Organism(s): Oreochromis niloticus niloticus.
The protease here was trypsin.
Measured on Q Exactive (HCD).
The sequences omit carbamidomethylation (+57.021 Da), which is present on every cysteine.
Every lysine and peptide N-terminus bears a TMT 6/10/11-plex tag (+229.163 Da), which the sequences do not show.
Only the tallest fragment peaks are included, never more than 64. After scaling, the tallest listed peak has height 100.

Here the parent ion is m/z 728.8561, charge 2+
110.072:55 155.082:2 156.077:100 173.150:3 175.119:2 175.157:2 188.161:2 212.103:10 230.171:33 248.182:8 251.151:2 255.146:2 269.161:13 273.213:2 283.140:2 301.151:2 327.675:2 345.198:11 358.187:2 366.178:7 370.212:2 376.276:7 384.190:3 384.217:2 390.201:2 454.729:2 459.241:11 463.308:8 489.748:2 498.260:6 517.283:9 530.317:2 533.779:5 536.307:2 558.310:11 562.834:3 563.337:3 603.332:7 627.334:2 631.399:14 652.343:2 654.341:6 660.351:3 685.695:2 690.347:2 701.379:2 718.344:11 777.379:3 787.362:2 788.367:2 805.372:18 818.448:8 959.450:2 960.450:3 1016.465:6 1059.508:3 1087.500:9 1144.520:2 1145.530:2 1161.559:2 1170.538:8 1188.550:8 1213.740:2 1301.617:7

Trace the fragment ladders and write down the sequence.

Neutral mass 1455.698 Da (precursor m/z 728.8561, 2+).

y-ion ladder, read starting at the C-terminus, from H2O plus a proton (19.018):
y1 156.077: +137.059 = H
y2 269.161: +113.084 = L/I
y3 370.212: +101.051 = T
y? 498.260: +128.048 = a gap (could be Q, or A + G, in either order)
y? 652.343: +154.083 = a gap (could be G + P, in either order)
Taking the last y ion from MH+ leaves 804.36 = residues left unassigned

From the N-terminus, the b series, with one proton (1.007) as its origin:
b1 345.198: +344.191 = D with the terminal +229.16
b2 459.241: +114.043 = N
b3 558.310: +99.069 = V
b4 718.344: +160.034 = C(+57.02)
b5 805.372: +87.028 = S
b7 959.450: +154.078 = a gap (could be G + P, in either order)
b8 1016.465: +57.015 = G
b9 1087.500: +71.035 = A
b10 1188.550: +101.050 = T
b11 1301.617: +113.067 = L/I
Between the last b ion and the whole peptide (MH+ - H2O): 137.08 = H

Result: DNVCS(154.078 Da)GATLH, incomplete where a mass is shown. L is written for L/I.

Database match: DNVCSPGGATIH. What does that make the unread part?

- PG: calculated 154.074, observed 154.078
Its calculated mass is 1455.698 Da, and the precursor gives 1455.698.

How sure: 99%
Ions assigned:
110.07 → immonium H
155.08 → PG internal
156.08 → y1
212.10 → PGG internal
230.17 → intact tag
251.15 → y2-H2O
269.16 → y2
283.14 → PGGA internal
345.20 → b1
370.21 → y3
384.19 → PGGAT internal
459.24 → b2
498.26 → y5
530.32 → a3
558.31 → b3
652.34 → y7
690.35 → a4
718.34 → b4
777.38 → a5
787.36 → b5-H2O
805.37 → b5
959.45 → b7
960.45 → b7 iso1
1016.47 → b8
1059.51 → a9
1087.50 → b9
1170.54 → b10-H2O
1188.55 → b10
1301.62 → b11